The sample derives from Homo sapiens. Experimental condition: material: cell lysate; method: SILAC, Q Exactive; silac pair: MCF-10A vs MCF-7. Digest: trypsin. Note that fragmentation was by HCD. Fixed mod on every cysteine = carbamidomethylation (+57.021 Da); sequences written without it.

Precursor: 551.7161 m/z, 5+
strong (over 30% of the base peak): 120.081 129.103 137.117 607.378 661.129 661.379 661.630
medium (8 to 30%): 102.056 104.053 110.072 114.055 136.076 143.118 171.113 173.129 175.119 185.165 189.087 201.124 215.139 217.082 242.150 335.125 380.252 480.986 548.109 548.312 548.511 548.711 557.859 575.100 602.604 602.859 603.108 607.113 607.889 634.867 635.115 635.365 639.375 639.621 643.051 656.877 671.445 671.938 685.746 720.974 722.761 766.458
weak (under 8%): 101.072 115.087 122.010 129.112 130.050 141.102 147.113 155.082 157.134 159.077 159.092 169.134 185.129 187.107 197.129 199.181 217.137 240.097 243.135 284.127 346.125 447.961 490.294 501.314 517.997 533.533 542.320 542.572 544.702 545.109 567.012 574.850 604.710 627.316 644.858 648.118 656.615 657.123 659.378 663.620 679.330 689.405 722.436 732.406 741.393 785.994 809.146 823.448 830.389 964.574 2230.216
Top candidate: [+42.0106]-ASEELQKDLEEVKVLLEKATRKR
Posterior probability: 0.98
Modifications: acetylation on the N-terminus
Calculated mass: 2753.5287 Da
Precursor mass error: +5.6 ppm
Cleavages seen: 13 of 22
Protein match: Calcyclin-binding protein (CACYBP, Q9HB71)
Peak identities: 101.072 is imm Q, 102.056 is imm E, 114.055 is b1, 175.119 is y1, 380.252 is y6^2, 447.961 is y11^3, 480.986 is y12^3, 501.314 is y8^2, 548.109 is parent-H2O^5, 548.312 is parent-NH3^5, 548.511 is parent-NH3^5 M+1, 548.711 is parent-NH3^5 M+2, 557.859 is y9^2, 567.012 is y14^3, 604.710 is y15^3, 643.051 is y16^3, 671.445 is y11^2, 685.746 is y17^3, 720.974 is y12^2, 732.406 is b19^3, 809.146 is y20^3